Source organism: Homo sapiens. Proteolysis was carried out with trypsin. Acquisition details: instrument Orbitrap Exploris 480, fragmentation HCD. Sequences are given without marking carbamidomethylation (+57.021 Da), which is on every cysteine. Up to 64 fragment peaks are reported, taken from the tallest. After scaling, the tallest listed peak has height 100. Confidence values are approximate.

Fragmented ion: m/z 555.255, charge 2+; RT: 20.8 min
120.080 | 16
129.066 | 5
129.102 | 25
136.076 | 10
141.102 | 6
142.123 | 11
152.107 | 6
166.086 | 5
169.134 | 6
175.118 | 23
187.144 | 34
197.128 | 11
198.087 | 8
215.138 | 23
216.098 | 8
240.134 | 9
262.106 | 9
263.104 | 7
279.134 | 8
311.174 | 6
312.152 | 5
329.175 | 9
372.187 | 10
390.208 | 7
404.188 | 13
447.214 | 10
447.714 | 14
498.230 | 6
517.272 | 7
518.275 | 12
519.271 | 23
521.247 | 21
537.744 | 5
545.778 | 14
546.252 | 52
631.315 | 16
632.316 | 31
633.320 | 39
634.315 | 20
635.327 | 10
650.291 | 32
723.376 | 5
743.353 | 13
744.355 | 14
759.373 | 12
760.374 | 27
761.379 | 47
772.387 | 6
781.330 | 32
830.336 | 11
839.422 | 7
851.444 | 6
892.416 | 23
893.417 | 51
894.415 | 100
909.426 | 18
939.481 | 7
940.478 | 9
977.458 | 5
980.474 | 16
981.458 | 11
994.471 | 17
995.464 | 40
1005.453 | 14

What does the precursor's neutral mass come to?
1108.495 Da, from (m/z − 1.00728) × 2.

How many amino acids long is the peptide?
The peptide has 9 residues.

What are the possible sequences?
QSLMEMQSR
Chance of being right: 99%
Alternative assignments: none

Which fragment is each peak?
y7 (894.415); parent-H2O++ (546.252); y6 (781.330); y5 (650.291); y1 (175.118); y4 (521.247); y7++ (447.714); b2-H2O (198.087); b2 (216.098); y3 (390.208); b3-H2O (311.174); b3-NH3 (312.152)

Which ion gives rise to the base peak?
At m/z 894.415: y7, corresponding to the last 7 residues (LMEMQSR), charge 1+.

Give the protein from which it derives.
Optineurin (OPTN, Q96CV9), residues 512 to 520.

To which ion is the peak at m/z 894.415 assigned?
The peak at m/z 894.415 is y7: the last 7 residues (LMEMQSR), charge 1+.

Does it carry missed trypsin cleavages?
No missed sites.